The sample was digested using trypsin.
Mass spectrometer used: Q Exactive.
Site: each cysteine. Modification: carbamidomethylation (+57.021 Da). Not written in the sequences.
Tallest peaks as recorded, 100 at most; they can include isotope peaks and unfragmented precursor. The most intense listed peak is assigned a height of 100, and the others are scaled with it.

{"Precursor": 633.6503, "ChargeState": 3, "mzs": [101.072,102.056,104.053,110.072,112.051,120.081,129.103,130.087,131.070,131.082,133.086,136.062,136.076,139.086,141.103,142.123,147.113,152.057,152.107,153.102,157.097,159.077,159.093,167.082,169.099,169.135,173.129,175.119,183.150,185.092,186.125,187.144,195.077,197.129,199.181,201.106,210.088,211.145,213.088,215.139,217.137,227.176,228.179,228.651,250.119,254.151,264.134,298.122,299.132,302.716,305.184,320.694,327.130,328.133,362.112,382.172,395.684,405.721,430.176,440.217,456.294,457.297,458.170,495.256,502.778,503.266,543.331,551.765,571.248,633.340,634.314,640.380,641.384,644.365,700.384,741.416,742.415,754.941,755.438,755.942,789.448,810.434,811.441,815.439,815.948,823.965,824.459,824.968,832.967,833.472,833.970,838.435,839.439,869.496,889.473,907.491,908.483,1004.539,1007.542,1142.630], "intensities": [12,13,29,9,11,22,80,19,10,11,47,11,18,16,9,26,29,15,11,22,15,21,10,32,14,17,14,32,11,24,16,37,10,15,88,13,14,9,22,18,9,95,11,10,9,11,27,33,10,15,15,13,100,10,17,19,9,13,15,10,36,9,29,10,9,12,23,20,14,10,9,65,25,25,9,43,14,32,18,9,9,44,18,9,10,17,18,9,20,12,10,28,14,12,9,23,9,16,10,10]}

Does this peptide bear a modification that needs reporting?
Yes, the peptide has phosphorylation on S10.

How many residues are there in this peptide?
17 amino acid residues.

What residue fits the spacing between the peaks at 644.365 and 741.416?
The residue mass of proline (P) is 97.053, which matches the gap of 97.051.

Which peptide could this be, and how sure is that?
ILLPDNMPPS[+79.9663]PPLESAK
Reliability: very high, 99%
Not ruled out: none

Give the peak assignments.
102.056 [imm. E]; 104.053 [imm. M]; 129.103 [y1-H2O]; 130.087 [y1-NH3]; 147.113 [y1]; 199.181 [a2]; 227.176 [b2]; 228.179 [b2 13C]; 305.184 [y3]; 327.130 [internal PDN]; 328.133 [internal PDN 13C]; 362.112 [internal PPS[+79.9663]]; 405.721 [y8-H3PO4²⁺]; 440.217 [internal LPDN]; 458.170 [internal PDNM]; 502.778 [y10-H3PO4²⁺]; 551.765 [y10²⁺]; 644.365 [y6]; 741.416 [y7]; 742.415 [y7 13C]; 810.434 [y8-H3PO4]; 811.441 [y8-H3PO4 13C]; 907.491 [y9-H3PO4]; 1004.539 [y10-H3PO4]

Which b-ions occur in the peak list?
b2.

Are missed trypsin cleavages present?
No missed sites.

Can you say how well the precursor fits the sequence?
Theory gives m/z 633.6493; the error is then +1.6 ppm.

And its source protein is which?
DDT domain-containing protein (crf4-2, Q7RXP4), residues 677 to 693.